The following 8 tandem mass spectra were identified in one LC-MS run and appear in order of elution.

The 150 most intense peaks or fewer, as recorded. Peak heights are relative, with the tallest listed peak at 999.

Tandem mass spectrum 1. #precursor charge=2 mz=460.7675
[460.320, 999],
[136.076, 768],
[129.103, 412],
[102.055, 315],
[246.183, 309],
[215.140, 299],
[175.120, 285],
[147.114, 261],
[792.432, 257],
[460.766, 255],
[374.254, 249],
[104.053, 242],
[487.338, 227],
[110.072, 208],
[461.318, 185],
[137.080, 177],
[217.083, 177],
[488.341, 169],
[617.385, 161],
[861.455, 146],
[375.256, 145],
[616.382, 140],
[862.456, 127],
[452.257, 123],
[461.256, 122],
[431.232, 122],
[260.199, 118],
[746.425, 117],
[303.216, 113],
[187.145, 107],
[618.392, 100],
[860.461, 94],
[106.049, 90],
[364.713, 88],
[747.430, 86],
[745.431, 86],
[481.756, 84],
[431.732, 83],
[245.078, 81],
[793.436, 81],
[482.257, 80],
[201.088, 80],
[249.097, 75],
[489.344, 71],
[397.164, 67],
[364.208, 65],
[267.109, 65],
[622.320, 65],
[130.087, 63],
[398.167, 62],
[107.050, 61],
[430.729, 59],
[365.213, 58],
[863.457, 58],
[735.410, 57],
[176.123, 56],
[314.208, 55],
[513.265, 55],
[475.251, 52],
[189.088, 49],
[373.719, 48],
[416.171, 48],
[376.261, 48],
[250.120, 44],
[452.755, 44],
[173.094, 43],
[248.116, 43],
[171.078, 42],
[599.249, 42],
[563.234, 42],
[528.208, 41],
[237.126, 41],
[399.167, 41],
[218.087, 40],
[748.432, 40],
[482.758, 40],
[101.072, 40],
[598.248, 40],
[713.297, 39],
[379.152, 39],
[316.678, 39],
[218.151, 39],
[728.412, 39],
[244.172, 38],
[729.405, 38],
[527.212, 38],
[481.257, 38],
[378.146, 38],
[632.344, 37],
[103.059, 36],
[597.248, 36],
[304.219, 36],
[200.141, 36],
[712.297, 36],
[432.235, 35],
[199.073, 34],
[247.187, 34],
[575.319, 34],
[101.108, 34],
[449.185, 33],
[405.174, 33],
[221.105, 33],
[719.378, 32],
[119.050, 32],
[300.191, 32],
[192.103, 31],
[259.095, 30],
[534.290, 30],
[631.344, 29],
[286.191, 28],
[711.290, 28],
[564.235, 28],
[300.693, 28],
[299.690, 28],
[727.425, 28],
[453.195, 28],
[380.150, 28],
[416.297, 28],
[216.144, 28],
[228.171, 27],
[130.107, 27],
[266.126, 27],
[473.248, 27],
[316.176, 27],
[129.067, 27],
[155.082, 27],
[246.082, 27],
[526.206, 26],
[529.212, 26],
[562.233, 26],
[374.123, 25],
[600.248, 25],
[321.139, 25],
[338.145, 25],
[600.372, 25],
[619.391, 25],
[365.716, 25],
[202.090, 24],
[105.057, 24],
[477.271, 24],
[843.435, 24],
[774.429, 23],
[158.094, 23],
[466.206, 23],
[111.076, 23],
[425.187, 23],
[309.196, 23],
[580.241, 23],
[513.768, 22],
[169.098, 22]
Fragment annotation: 129.103 = y1-H2O; 102.055 = E immonium; 147.114 = y1; 792.432 = y7; 460.766 = p++; 452.257 = p-NH3++; 746.425 = a7; 747.430 = a7 iso1; 793.436 = y7 iso1; 622.320 = y5; 130.087 = y1-NH3; 735.410 = y6; 475.251 = y4; 452.755 = p-NH3++ iso1; 748.432 = a7 iso2; 101.072 = Q immonium; 218.151 = y2; 103.059 = E immonium iso1; 200.141 = y2-H2O; 575.319 = b5; 101.108 = a1; 130.107 = y1-H2O iso1; 774.429 = b7; 169.098 = b2-NH3
Plausible peptides:
  KGLFEQAK | very likely, 90%
Looks chimeric with: MQHEANYTDEELAKR (4+, m/z 459.47): 175.120 = y1; 303.216 = y2; 374.254 = y3; 397.164 = b3; 487.338 = y4; 597.248 = b5; 616.382 = y5; 711.290 = b6

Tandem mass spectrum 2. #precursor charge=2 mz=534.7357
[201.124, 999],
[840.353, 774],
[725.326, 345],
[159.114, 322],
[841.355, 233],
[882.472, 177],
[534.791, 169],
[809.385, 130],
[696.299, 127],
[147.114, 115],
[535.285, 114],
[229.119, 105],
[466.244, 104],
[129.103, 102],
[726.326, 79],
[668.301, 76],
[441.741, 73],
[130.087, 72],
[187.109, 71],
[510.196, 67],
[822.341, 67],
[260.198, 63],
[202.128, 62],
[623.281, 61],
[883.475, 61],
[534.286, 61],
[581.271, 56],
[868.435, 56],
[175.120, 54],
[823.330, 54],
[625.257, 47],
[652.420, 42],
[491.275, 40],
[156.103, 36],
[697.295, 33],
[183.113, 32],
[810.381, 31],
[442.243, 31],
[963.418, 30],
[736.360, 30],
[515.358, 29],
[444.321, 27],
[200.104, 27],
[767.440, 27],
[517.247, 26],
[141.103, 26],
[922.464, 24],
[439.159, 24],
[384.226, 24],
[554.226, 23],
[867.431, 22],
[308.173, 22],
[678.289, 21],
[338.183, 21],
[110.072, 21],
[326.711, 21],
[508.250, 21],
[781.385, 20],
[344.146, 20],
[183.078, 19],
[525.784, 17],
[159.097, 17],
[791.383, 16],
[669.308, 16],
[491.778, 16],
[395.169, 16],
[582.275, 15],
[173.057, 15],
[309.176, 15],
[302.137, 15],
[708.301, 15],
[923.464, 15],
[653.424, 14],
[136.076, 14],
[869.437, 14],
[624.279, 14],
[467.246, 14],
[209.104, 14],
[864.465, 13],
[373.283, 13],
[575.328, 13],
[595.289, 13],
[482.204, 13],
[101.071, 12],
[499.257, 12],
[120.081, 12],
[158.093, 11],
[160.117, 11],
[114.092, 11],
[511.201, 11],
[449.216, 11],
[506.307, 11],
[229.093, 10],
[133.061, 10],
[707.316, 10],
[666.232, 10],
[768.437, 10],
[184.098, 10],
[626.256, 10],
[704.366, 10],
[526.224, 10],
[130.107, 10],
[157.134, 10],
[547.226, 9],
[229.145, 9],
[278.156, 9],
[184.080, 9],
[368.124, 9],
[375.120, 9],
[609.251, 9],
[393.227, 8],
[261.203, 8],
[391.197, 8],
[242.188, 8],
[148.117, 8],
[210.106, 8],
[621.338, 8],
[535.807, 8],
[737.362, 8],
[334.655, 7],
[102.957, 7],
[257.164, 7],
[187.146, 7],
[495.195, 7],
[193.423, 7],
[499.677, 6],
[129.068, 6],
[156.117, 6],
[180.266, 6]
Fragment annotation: 201.124 = a2; 840.353 = y7; 725.326 = y6; 841.355 = y7 iso1; 229.119 = b2; 466.244 = y3; 726.326 = y6 iso1; 668.301 = y5; 822.341 = y7-H2O; 202.128 = a2 iso1; 581.271 = y4; 175.120 = y1; 823.330 = y7-NH3; 338.183 = y2; 344.146 = b3; 669.308 = y5 iso1; 582.275 = y4 iso1; 173.057 = int DG; 708.301 = y6-NH3; 136.076 = Y immonium; 467.246 = y3 iso1; 101.071 = Q immonium; 158.093 = y1-NH3; 449.216 = y3-NH3; 707.316 = y6-H2O; 526.224 = p-NH3++; 375.120 = int DGSD; 334.655 = y5++
Plausible peptides:
  DIDGSDQYR | near certain, 99%
Looks chimeric with: SVDDHAAILK (2+, m/z 534.79): 147.114 = y1; 187.109 = b2; 260.198 = y2; 302.137 = b3; 373.283 = y3; 444.321 = y4; 515.358 = y5; 554.226 = b5; 625.257 = b6; 652.420 = y6; 696.299 = b7; 767.440 = y7; 809.385 = b8; 882.472 = y8; 922.464 = b9

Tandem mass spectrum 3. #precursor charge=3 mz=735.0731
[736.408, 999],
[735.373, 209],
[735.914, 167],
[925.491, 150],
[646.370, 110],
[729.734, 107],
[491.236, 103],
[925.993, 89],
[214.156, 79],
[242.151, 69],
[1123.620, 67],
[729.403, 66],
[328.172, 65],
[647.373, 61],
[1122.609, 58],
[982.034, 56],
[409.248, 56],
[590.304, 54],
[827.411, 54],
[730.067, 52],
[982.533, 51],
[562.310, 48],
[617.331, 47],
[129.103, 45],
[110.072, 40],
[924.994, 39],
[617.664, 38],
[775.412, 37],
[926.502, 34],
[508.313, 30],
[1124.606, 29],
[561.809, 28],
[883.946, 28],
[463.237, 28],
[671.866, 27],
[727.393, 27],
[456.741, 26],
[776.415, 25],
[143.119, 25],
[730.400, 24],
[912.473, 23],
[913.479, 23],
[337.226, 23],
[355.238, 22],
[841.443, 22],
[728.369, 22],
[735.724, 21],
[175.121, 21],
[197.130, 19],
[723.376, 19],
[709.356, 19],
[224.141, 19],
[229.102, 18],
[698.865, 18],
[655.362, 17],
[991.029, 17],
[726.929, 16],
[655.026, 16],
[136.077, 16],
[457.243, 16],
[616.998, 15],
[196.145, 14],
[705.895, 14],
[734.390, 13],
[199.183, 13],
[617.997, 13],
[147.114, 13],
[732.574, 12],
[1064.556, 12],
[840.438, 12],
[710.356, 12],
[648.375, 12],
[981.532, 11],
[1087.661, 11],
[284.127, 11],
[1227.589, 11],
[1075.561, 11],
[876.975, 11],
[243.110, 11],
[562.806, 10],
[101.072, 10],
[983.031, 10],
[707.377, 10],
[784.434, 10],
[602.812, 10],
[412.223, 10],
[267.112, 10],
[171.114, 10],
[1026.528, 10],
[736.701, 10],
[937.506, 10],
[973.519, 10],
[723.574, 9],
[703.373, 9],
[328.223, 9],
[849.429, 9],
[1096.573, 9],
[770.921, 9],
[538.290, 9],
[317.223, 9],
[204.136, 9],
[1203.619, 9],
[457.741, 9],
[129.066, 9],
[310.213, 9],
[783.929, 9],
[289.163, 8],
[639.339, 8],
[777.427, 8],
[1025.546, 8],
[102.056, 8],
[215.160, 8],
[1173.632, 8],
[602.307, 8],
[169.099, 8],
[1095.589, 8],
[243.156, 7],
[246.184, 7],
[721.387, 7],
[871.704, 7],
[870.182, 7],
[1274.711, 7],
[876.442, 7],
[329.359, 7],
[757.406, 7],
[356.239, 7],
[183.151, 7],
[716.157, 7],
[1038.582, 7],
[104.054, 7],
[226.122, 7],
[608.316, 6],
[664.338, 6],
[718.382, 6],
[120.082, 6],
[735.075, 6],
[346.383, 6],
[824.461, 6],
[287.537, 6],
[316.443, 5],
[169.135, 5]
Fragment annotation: 646.370 = y6; 729.734 = p-NH3+++ iso1; 214.156 = a2; 242.151 = b2; 1123.620 = y10 iso1; 729.403 = p-NH3+++; 647.373 = y6 iso1; 1122.609 = y10; 730.067 = p-NH3+++ iso2; 110.072 = H immonium; 924.994 = y17++; 775.412 = y7; 561.809 = y10++; 456.741 = y8++; 776.415 = y7 iso1; 730.400 = p-NH3+++ iso3; 912.473 = y8; 913.479 = y8 iso1; 337.226 = b3-H2O; 355.238 = b3; 175.121 = y1; 224.141 = b2-H2O; 457.243 = y8++ iso1; 616.998 = y17+++; 705.895 = b13-H2O++; 648.375 = y6 iso2; 981.532 = y18++; 284.127 = int PAD; 101.072 = a1; 412.223 = int PADK; 457.741 = y8++ iso2; 310.213 = int VPL; 289.163 = y3; 102.056 = E immonium; 215.160 = a2 iso1; 243.156 = b2 iso1; 1274.711 = b12-NH3; 757.406 = y7-H2O; 356.239 = b3 iso1; 120.082 = F immonium; 735.075 = p+++
Plausible peptides:
  QILPADKESVPLHEPLFGGR | near certain, 99%

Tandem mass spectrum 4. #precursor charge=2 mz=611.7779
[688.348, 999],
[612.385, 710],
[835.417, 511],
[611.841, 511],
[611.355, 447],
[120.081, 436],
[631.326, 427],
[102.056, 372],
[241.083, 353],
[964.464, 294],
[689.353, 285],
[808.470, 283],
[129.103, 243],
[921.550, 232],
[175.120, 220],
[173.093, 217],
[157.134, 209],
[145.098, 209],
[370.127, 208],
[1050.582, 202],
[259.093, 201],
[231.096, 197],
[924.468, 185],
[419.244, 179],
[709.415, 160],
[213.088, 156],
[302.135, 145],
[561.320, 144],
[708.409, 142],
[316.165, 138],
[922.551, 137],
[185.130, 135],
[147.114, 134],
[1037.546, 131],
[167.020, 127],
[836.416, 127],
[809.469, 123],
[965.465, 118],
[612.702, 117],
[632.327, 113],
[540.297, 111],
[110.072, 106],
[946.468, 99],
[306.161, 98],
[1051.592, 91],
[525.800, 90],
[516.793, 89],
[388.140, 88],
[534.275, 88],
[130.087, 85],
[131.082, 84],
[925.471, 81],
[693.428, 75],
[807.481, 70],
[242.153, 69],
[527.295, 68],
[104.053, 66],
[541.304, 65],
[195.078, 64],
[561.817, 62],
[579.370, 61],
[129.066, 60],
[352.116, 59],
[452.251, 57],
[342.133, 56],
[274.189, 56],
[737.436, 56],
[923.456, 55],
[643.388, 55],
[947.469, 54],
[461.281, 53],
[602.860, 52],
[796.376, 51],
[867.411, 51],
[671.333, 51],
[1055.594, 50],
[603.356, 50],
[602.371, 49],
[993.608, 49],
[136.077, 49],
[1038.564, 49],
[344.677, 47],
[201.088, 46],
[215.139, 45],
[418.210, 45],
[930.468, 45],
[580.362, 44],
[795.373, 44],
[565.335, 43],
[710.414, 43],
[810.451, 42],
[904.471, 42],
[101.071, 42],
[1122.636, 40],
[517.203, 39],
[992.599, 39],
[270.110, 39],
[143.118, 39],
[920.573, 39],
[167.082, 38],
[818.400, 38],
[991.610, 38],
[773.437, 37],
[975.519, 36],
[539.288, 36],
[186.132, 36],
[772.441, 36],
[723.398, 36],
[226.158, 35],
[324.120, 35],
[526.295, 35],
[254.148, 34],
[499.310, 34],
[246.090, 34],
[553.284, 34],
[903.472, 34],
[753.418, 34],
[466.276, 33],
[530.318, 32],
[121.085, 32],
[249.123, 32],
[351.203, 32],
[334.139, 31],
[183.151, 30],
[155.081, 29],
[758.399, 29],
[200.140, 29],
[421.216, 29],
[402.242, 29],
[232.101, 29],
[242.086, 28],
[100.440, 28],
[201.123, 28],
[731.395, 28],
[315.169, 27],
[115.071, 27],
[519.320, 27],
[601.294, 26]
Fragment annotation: 688.348 = y6; 835.417 = y7; 120.081 = F immonium; 631.326 = y5; 102.056 = a1; 241.083 = b2-H2O; 964.464 = y8; 689.353 = y6 iso1; 175.120 = y1; 370.127 = b3-H2O; 259.093 = b2; 231.096 = a2; 419.244 = y3; 213.088 = int PD; 316.165 = y5++; 836.416 = y7 iso1; 965.465 = y8 iso1; 632.327 = y5 iso1; 306.161 = y2; 388.140 = b3; 534.275 = y4; 104.053 = M immonium; 344.677 = y6++; 418.210 = y7++; 517.203 = b4-H2O; 270.110 = int GPD; 818.400 = y7-NH3; 121.085 = F immonium iso1; 334.139 = int EFG; 155.081 = int GP; 232.101 = a2 iso1; 242.086 = b2-H2O iso1
Plausible peptides:
  EEEFGPDLMR | near certain, 99%

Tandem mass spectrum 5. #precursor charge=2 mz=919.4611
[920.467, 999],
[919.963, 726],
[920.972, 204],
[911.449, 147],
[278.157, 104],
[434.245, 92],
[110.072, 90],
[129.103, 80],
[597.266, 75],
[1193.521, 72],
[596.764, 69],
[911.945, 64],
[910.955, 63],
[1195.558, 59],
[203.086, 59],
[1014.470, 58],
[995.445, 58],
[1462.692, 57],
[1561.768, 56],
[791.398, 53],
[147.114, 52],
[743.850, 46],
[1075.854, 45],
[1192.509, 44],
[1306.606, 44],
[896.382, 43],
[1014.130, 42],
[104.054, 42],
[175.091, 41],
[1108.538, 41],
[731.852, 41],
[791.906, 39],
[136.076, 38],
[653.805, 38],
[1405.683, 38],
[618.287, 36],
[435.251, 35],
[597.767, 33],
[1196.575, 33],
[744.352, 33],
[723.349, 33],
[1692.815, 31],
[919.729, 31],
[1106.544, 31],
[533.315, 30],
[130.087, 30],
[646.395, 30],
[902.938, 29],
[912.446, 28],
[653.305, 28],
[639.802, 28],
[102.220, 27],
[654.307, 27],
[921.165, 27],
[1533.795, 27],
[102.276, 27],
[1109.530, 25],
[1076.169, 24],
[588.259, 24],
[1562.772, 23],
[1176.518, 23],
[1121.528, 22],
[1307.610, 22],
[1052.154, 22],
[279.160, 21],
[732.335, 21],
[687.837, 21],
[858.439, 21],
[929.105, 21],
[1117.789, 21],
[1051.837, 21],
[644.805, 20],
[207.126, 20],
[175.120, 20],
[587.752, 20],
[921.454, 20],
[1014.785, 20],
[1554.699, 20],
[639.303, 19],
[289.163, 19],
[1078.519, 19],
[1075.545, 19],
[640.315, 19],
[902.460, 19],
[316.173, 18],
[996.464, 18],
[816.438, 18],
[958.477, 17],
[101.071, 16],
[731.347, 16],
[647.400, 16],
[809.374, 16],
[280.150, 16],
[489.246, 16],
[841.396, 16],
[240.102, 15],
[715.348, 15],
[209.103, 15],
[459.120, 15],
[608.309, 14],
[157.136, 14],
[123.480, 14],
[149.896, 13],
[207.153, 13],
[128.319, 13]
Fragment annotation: 278.157 = y2; 434.245 = y4; 129.103 = y1-H2O; 597.266 = b9++ iso1; 596.764 = b9++; 910.955 = p-NH3++; 147.114 = y1; 1192.509 = b9; 104.054 = M immonium; 136.076 = Y immonium; 653.805 = b10++ iso1; 435.251 = y4 iso1; 597.767 = b9++ iso2; 1692.815 = y14-NH3; 533.315 = y5; 130.087 = y1-NH3; 646.395 = y6; 653.305 = b10++; 654.307 = b10++ iso2; 588.259 = b9-NH3++; 279.160 = y2 iso1; 587.752 = b9-H2O++; 639.303 = b5-NH3; 101.071 = a1; 731.347 = b12++; 647.400 = y6 iso1; 240.102 = b2-H2O
Plausible peptides:
  QEIREEYEDLVGVMK | very likely, 90%

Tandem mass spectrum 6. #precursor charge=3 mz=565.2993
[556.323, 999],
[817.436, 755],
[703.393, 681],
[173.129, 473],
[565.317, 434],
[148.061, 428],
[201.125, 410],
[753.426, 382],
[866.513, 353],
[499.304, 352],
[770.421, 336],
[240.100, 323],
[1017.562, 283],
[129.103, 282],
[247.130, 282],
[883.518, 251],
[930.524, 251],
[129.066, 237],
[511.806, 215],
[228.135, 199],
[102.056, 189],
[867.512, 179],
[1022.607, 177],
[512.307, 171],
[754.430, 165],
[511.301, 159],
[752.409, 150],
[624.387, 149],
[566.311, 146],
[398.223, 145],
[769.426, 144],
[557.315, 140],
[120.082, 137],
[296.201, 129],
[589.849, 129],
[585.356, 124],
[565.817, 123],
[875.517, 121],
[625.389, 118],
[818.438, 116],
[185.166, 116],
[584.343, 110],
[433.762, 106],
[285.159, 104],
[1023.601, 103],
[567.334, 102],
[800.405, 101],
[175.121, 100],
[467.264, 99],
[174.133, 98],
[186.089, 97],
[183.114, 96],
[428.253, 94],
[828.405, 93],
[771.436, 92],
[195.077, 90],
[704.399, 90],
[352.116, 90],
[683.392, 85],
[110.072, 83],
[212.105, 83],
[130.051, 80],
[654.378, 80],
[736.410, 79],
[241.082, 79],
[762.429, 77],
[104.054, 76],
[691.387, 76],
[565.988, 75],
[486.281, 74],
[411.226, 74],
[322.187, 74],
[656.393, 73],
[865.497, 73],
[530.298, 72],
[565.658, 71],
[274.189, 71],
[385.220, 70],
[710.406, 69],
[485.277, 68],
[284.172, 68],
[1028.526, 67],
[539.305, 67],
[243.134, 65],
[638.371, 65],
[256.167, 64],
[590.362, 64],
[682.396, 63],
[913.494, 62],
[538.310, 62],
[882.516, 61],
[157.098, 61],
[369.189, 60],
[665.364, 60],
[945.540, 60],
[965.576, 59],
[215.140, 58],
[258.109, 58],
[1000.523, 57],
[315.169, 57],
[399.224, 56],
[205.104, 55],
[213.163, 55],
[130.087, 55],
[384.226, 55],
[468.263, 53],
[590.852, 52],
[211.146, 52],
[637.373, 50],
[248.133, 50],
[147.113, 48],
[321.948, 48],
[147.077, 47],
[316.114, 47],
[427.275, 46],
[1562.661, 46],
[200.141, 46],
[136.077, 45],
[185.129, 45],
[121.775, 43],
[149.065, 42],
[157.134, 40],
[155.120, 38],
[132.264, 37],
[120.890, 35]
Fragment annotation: 753.426 = y6; 866.513 = y7; 240.100 = b2-H2O; 129.103 = y1-H2O; 511.806 = y9++; 102.056 = a1; 867.512 = y7 iso1; 1022.607 = y9; 512.307 = y9++ iso1; 754.430 = y6 iso1; 511.301 = y4; 624.387 = y5; 398.223 = y3; 589.849 = y11++; 625.389 = y5 iso1; 433.762 = y7++; 1023.601 = y9 iso1; 110.072 = H immonium; 654.378 = y12++; 736.410 = y6-NH3; 241.082 = b2-NH3; 284.172 = y2; 965.576 = y8; 258.109 = b2; 399.224 = y3 iso1; 130.087 = y1-NH3; 147.113 = y1
Plausible peptides:
  EQEEGVGVLELLNHK | near certain, 99%

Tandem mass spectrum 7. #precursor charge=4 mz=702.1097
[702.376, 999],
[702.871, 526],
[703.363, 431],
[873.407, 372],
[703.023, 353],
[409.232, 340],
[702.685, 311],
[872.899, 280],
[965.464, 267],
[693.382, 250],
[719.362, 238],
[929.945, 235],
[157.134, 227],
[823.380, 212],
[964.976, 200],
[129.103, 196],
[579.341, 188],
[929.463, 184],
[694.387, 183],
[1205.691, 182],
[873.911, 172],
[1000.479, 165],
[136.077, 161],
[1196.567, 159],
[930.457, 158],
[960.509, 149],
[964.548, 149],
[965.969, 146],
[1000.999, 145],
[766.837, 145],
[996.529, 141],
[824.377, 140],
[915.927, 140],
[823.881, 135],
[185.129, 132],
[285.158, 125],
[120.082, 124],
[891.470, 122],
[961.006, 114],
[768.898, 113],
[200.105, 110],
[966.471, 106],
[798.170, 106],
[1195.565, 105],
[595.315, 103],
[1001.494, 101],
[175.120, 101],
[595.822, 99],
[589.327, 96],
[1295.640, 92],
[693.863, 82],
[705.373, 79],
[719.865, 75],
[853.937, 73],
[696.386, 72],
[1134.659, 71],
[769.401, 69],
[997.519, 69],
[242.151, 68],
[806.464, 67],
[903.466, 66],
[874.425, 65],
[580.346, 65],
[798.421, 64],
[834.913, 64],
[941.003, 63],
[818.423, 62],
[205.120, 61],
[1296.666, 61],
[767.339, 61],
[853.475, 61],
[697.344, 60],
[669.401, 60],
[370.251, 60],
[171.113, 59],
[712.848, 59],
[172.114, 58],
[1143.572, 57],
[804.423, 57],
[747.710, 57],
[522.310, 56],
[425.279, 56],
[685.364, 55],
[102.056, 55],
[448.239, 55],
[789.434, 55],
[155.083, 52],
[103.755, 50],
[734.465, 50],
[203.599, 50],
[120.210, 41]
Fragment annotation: 873.407 = b15++ iso1; 409.232 = y3; 872.899 = b15++; 693.382 = y6; 823.380 = b14++; 964.976 = b17++; 579.341 = y5; 929.463 = b16++; 694.387 = y6 iso1; 873.911 = b15++ iso2; 1000.479 = b18++; 136.077 = Y immonium; 766.837 = b13++; 824.377 = b14++ iso2; 823.881 = b14++ iso1; 285.158 = int LNG; 175.120 = y1; 806.464 = y7; 580.346 = y5 iso1; 205.120 = y3++; 767.339 = b13++ iso1; 522.310 = y4; 102.056 = E immonium; 789.434 = y7-NH3
Plausible peptides:
  WVYRGESDSDAHELVLAALNGLPHR | very likely, 90%

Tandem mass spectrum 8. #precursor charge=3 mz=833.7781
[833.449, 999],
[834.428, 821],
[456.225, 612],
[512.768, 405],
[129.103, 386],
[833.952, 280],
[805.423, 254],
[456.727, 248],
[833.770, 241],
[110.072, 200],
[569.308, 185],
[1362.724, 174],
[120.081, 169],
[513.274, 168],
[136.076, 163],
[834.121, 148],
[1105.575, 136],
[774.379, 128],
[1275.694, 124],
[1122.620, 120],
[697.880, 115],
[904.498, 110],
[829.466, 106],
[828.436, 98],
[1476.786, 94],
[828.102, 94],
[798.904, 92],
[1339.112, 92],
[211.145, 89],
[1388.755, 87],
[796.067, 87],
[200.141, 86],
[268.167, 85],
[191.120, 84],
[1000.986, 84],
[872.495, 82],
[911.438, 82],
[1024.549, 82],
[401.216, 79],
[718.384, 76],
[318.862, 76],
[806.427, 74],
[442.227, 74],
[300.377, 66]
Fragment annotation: 456.225 = b7++; 512.768 = b8++; 805.423 = y7; 456.727 = b7++ iso1; 110.072 = H immonium; 569.308 = b9++; 1362.724 = y13; 120.081 = F immonium; 513.274 = b8++ iso1; 136.076 = Y immonium; 1105.575 = y10; 774.379 = b6; 1275.694 = y12; 697.880 = b12++; 904.498 = y8; 828.436 = p-NH3+++ iso1; 828.102 = p-NH3+++; 211.145 = int LP; 268.167 = int GLP; 911.438 = b7; 401.216 = y3; 718.384 = y6; 806.427 = y7 iso1
Plausible peptides:
  ERYPEVHIISGLSNVSFGLPER | very likely, 90%

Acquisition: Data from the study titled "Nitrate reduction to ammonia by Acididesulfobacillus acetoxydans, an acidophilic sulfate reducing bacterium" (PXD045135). The biological source of the sample is Acididesulfobacillus acetoxydans. Experimental condition: strain: DSM 29876; material: cells; medium: anoxic basal medium with glycerol and yeast extract; time: mid-exponential phase; treatment: nitrate as electron acceptor (20 mM nitrate). Digest: trypsin. Fragmentation by HCD; spectra measured on Orbitrap Exploris 480.